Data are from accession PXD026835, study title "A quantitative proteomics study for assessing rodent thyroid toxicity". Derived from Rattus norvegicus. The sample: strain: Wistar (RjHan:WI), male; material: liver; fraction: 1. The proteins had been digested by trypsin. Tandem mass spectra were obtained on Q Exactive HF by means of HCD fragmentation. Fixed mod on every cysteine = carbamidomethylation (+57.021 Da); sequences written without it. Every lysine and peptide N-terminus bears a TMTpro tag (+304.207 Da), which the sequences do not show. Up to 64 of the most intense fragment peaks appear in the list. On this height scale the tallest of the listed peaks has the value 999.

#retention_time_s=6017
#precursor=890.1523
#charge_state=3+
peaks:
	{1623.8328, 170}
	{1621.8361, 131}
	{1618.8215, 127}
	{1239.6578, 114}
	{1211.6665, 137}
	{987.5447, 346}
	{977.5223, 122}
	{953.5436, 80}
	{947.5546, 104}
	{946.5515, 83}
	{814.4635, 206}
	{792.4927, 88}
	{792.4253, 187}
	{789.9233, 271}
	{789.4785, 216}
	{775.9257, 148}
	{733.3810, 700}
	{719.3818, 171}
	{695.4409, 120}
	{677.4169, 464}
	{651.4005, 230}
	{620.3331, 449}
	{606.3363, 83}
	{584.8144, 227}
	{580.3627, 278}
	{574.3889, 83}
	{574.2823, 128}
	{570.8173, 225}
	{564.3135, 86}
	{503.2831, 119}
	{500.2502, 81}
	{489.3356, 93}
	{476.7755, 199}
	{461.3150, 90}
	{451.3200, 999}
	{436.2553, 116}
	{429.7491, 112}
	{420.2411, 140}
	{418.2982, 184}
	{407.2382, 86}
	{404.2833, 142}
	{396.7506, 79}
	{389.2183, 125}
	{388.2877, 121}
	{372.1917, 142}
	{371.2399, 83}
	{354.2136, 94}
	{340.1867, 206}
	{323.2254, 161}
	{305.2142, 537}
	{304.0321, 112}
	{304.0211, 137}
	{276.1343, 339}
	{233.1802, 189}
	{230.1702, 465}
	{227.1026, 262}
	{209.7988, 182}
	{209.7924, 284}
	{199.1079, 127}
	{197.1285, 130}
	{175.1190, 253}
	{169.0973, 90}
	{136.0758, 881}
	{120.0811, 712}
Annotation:
mz,ion
451.3200,y1 +K
580.3627,y2 +E
651.4005,y3 +A
814.4635,y4 +Y
977.5223,y5 +Y
461.3150,b1 +R
429.7491,b4++ +HPY
503.2831,b5++ +F
584.8144,b6++ +Y
1239.6578,b7 +A
620.3331,b7++
733.3810,b9++ +PE
789.9233,b10++ +L
677.4169,b3-H2O
987.5447,b5-H2O
1211.6665,a7
169.0973,int(AP)
199.1079,int(PE-CO)
227.1026,int(PE)
340.1867,int(PEL)
120.0811,imm F
136.0758,imm Y
305.2142,tag ion
Best candidate: RHPYFYAPELLYYAEK
Confidence in the match: confident, 99%
Mods: only the fixed ones | Molecular formula: C117[13C]14H188N24[15N]4O31 | Calculated monoisotopic mass: 2667.4346 Da | Mass error: +0.2 ppm | Matched intensity: 55% | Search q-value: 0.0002 | Taxon: Rattus norvegicus | Neutral mass: 2667.435 Da